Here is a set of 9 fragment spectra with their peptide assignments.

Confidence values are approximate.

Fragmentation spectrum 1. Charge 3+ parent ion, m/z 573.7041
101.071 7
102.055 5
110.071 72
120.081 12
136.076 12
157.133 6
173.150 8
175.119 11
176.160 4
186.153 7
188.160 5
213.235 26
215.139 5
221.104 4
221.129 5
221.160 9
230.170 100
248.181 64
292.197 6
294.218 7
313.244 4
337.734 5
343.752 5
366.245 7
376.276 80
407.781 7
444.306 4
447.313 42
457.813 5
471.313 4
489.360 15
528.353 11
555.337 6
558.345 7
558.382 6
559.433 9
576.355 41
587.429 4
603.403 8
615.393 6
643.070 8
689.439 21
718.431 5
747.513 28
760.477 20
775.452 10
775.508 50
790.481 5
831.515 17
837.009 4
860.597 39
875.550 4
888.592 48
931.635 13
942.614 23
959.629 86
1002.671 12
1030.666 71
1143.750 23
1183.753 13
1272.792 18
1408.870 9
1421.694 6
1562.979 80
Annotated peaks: whole tag 230.170 | b5 959.629 | y1 376.276 | b6 1030.666 | b3 775.508 | b4 888.592 | y2 447.313 | y3 576.355 | a4 860.597 | a3 747.513 | b7 1143.750 | y4 689.439 | y5 760.477 | b8 1272.792 | y6 831.515 | a5 931.635 | a6 1002.671 | a1 559.433 | b1²⁺ 294.218 | y3-H2O 558.345 | b2²⁺ 337.734 | int. TI 215.139 | E immonium 102.055 | b1 587.429 | b5-H2O²⁺ 471.313
Assignment: (+229.16)-K(+229.16)STIAALEAK(+229.16), confident, 99%
PTMs: a TMT 6/10/11-plex tag on the N-terminus, a TMT 6/10/11-plex tag on K1 and a TMT 6/10/11-plex tag on K10
Theoretical neutral mass: 1718.0911 Da
Mass error: -0.3 ppm
Species: Homo sapiens
Observed mass: 1718.090 Da

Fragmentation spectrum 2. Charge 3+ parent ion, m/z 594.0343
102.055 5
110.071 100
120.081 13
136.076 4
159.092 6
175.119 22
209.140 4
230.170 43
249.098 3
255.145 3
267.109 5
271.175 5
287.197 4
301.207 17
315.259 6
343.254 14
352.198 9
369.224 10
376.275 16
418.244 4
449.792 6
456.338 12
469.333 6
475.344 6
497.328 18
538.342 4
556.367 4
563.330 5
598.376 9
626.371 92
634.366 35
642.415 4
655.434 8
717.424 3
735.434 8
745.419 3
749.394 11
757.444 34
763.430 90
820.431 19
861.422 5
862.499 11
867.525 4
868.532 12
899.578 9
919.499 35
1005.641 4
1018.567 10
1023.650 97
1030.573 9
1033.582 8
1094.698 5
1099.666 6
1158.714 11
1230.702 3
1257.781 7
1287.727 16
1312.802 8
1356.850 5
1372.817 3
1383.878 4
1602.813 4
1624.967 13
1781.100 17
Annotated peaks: y7 1023.650 | whole tag 230.170 | b4 757.444 | y1 175.119 | b1 343.254 | b2 456.338 | y3 369.224 | y3-NH3 352.198 | b7 1312.802 | int. PTK(+229.16)V 655.434 | a1 315.259 | W immonium 159.092 | b3 642.415 | int. PTK(+229.16) 556.367 | y7-H2O 1005.641 | y2-NH3 255.145
Assignment: (+229.16)-LLWDPTK(+229.16)VPPR, confident, 99%
PTMs: a TMT 6/10/11-plex tag on the N-terminus and a TMT 6/10/11-plex tag on K7
Theoretical neutral mass: 1779.0813 Da
Mass error: -0.1 ppm
Species: Homo sapiens
Observed mass: 1779.081 Da

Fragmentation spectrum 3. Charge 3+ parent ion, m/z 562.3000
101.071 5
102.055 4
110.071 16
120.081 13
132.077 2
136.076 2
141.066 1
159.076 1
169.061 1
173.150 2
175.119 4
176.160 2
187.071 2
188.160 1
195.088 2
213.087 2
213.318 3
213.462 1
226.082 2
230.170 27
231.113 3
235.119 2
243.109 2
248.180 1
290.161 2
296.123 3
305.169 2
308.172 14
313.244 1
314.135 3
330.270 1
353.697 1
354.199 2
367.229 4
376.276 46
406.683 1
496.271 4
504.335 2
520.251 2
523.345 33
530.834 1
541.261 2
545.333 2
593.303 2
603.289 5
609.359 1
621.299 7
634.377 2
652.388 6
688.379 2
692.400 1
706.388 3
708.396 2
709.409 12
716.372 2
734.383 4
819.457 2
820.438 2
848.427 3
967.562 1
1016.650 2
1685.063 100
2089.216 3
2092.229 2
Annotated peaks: y1 376.276 | y2 523.345 | whole tag 230.170 | H immonium 110.071 | b3 308.172 | F immonium 120.081 | y4 709.409 | b6 621.299 | y3 652.388 | Q immonium 101.071 | b6-H2O 603.289 | E immonium 102.055 | b7 734.383 | a7 706.388 | int. PDT 314.135 | int. PDT-H2O 296.123 | b8 848.427 | int. PD 213.087 | b7-H2O 716.372 | b5 520.251 | y3-H2O 634.377 | y5-NH3 820.438 | int. NQ 243.109 | int. GH 195.088 | int. PDTLN 541.261 | int. HP 235.119 | a6 593.303 | b3-H2O 290.161 | y5-H2O 819.457 | int. GE 187.071 | int. GE-H2O 169.061 | int. GE-CO 159.076
Assignment: LGHPDTLNQGEFK(+229.16), confident, 99%
PTMs: a TMT 6/10/11-plex tag on K13
Theoretical neutral mass: 1683.8783 Da
Mass error: -0.1 ppm
Species: Homo sapiens
Observed mass: 1683.878 Da

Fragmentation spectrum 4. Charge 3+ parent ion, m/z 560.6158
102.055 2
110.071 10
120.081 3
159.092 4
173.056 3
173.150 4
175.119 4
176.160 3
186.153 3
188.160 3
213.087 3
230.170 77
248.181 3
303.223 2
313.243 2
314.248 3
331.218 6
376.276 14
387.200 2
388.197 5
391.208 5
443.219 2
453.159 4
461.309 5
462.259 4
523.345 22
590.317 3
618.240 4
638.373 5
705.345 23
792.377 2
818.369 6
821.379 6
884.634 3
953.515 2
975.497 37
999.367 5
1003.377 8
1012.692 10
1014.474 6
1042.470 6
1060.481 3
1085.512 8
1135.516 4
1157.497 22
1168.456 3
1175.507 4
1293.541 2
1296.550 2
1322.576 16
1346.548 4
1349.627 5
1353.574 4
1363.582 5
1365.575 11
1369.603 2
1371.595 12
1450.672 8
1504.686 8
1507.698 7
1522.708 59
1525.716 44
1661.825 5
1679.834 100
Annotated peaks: precursor 1679.834 | whole tag 230.170 | y6 975.497 | b4 705.345 | b8 1157.497 | y2 523.345 | y1 376.276 | a7 1014.474 | b7 1042.470 | b1 331.218 | y3 638.373 | y9 1349.627 | int. DSVE(+21.98) 453.159 | b2 462.259 | b3 590.317 | F immonium 120.081 | a1 303.223 | b5 792.377
Assignment: (+229.16)-TMQDSVEDFK(+229.16) and a sodium ion in place of a proton (+21.982 Da), position not fixed by the fragments, fairly confident, 90%
Species: Homo sapiens
Observed mass: 1678.826 Da

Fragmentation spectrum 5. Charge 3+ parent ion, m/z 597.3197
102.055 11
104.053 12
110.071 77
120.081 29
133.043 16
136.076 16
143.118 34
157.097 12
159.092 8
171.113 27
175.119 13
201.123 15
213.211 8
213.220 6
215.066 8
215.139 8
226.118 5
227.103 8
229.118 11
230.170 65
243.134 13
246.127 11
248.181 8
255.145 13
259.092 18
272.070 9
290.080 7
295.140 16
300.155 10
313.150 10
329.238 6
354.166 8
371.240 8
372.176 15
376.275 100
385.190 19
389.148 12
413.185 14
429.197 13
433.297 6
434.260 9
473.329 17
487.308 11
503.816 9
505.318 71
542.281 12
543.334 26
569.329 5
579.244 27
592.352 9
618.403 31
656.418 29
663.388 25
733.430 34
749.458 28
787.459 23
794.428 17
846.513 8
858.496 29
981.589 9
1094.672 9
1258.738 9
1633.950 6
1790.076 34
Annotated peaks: y1 376.275 | y2 505.318 | whole tag 230.170 | a2 143.118 | y4 733.430 | y3 618.403 | b2 171.113 | C(cam) immonium 133.043 | int. EEL 372.176 | b4 429.197 | int. C(+57.02)LD 389.148 | b5 542.281 | y2-H2O 487.308 | E immonium 102.055 | b3 300.155 | int. EEL-H2O 354.166 | y5 846.513
Assignment: AVEELLEC(+57.02)LDLEK(+229.16), confident, 99%
PTMs: carbamidomethylation on C8 and a TMT 6/10/11-plex tag on K13
Theoretical neutral mass: 1788.9382 Da
Mass error: -0.5 ppm
Species: Homo sapiens
Observed mass: 1788.937 Da

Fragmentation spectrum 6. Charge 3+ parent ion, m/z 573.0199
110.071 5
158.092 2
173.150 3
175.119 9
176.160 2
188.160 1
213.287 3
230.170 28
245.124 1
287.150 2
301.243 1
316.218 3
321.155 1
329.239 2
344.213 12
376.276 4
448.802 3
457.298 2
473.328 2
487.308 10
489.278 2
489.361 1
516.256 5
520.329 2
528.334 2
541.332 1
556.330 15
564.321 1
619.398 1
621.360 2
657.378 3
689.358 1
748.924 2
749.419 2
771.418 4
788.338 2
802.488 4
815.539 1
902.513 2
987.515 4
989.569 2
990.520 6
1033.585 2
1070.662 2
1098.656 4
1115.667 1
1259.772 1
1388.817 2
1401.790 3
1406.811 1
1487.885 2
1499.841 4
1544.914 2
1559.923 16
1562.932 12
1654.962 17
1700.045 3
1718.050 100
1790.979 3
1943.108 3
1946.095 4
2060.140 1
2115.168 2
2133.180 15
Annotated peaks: whole tag 230.170 | y1 376.276 | b6 1098.656 | y3 520.329 | y9 1388.817 | y7 902.513 | b1 329.239 | a6 1070.662 | a1 301.243 | b3 815.539 | y8 1259.772 | y4 619.398
Assignment: (+229.16)-VEK(+229.16)GPEVSGK(+229.16), fairly confident, 85%
PTMs: a TMT 6/10/11-plex tag on the N-terminus, a TMT 6/10/11-plex tag on K3 and a TMT 6/10/11-plex tag on K10
Theoretical neutral mass: 1716.0390 Da
Mass error: -0.7 ppm
Species: Homo sapiens
Observed mass: 1716.038 Da

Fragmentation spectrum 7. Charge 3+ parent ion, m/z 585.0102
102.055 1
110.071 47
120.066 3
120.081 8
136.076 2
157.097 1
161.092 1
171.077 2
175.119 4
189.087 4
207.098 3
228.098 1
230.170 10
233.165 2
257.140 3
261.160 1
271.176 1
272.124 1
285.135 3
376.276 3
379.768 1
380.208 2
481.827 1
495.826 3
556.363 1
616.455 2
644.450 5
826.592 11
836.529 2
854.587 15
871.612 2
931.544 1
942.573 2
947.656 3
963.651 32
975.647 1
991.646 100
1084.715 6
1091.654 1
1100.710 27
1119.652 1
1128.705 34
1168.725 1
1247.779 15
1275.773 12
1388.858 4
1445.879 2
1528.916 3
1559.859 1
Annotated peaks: b5 991.646 | H immonium 110.071 | b6 1128.705 | a5 963.651 | a6 1100.710 | b4 854.587 | a7 1247.779 | b7 1275.773 | a4 826.592 | whole tag 230.170 | F immonium 120.081 | b2 644.450 | y2-H2O 189.087 | b8 1388.858 | int. HF 285.135 | int. HF-CO 257.140 | y2 207.098 | y1 120.066 | b10-H2O 1528.916 | int. FL-CO 233.165 | a2 616.455 | b9 1445.879 | int. FL 261.160 | y1-H2O 102.055
Assignment: (+229.16)-GK(+229.16)PIHHFLGTST, confident, 99%
PTMs: a TMT 6/10/11-plex tag on the N-terminus and a TMT 6/10/11-plex tag on K2
Theoretical neutral mass: 1752.0088 Da
Mass error: -0.0 ppm
Species: Homo sapiens
Observed mass: 1752.009 Da

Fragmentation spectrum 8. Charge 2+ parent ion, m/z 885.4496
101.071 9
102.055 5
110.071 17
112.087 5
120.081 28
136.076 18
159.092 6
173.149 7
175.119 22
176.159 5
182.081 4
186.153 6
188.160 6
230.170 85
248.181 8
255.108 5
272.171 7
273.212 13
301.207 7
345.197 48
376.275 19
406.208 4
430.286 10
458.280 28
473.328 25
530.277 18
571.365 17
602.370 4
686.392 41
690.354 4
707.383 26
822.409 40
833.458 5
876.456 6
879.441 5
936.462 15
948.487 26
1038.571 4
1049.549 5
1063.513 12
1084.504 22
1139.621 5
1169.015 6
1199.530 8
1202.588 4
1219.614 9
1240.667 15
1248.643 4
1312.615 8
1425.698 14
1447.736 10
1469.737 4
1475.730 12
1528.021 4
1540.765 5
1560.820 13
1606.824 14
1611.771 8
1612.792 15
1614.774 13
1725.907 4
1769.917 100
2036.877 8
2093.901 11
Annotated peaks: whole tag 230.170 | b1 345.197 | b4 686.392 | y6 822.409 | F immonium 120.081 | b2 458.280 | y5 707.383 | b6 948.487 | y8 1084.504 | Y immonium 136.076 | b3 571.365 | y11 1425.698 | b7 1063.513 | b10 1475.730 | a10 1447.736 | a2 430.286 | b8 1219.614 | Q immonium 101.071 | y10 1312.615 | y9 1199.530 | b5 833.458 | R-NH3 immonium 112.087 | y1 182.081 | y5-NH3 690.354 | b8-NH3 1202.588
Assignment: (+229.16)-DLIDFDDRQQIY, confident, 99%
PTMs: a TMT 6/10/11-plex tag on the N-terminus
Theoretical neutral mass: 1768.8835 Da
Mass error: +0.7 ppm
Species: Homo sapiens
Observed mass: 1768.885 Da

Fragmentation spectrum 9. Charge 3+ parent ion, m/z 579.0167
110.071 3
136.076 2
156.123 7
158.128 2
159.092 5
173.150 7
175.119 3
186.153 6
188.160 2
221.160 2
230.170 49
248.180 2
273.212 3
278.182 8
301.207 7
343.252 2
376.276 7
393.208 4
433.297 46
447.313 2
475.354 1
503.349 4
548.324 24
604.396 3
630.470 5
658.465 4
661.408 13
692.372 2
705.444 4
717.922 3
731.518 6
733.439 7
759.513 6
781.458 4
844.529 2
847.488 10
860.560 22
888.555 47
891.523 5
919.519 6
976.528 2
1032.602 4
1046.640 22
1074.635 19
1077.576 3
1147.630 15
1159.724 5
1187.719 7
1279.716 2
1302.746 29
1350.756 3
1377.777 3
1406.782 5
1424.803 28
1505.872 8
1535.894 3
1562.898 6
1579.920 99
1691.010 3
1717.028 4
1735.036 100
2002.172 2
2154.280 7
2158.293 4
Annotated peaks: precursor 1735.036 | whole tag 230.170 | b4 888.555 | y2 433.297 | b7 1302.746 | y3 548.324 | a4 860.560 | a5 1046.640 | b5 1074.635 | y4 661.408 | y5 847.488 | y1 376.276 | b6 1187.719 | b1 301.207 | b3 759.513 | a3 731.518 | a2 630.470 | W immonium 159.092 | a6 1159.724 | b2 658.465 | a1 273.212 | y8²⁺ 717.922 | y7 1077.576 | y6 976.528
Assignment: (+229.16)-AK(+229.16)TEWLDGK(+229.16), confident, 99%
PTMs: a TMT 6/10/11-plex tag on the N-terminus, a TMT 6/10/11-plex tag on K2 and a TMT 6/10/11-plex tag on K9
Theoretical neutral mass: 1734.0285 Da
Mass error: -0.1 ppm
Observed mass: 1734.028 Da

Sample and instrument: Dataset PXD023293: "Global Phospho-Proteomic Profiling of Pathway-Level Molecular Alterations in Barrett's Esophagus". Sample: Homo sapiens. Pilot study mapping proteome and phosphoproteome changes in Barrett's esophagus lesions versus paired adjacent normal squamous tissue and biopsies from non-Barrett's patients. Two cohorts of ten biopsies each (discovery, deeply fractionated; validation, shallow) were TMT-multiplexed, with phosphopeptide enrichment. Cleaved with trypsin. The data come from Q Exactive HF-X. Fragment m/z values are singly charged equivalents where a charge could be assigned, and as recorded otherwise.